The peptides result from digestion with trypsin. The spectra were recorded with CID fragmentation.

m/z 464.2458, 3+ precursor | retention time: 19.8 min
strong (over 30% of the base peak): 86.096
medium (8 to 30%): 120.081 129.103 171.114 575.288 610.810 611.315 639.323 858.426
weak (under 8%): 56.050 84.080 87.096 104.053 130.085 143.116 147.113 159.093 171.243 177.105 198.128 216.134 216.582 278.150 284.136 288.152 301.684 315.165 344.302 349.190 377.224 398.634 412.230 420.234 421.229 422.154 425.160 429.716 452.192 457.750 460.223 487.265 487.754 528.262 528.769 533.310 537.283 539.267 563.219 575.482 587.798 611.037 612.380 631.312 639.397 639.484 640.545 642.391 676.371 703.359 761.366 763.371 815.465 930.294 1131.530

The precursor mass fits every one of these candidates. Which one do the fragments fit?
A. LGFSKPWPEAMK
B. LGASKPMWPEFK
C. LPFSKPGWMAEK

LGFSKPWPEAMK, choice A. Matched b and y ions stand at 13 for A, 5 for B and 2 for C.

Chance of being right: 99%
Ions assigned: [(84.080, "imm. K-NH3"), (86.096, "imm. L/I"), (104.053, "imm. M"), (120.081, "imm. F"), (129.103, "y1-H2O"), (130.085, "y1-NH3"), (143.116, "a2"), (147.113, "y1"), (159.093, "imm. W"), (171.114, "b2"), (216.134, "internal SK"), (278.150, "y2"), (288.152, "y5++"), (349.190, "y3"), (429.716, "y7++"), (460.223, "y4-H2O"), (528.262, "y9-H2O++"), (528.769, "y9-NH3++"), (533.310, "b5"), (537.283, "y9++"), (575.288, "y5"), (610.810, "y10++"), (611.315, "y10++ isotope"), (639.323, "y11++"), (761.366, "y6"), (858.426, "y7")]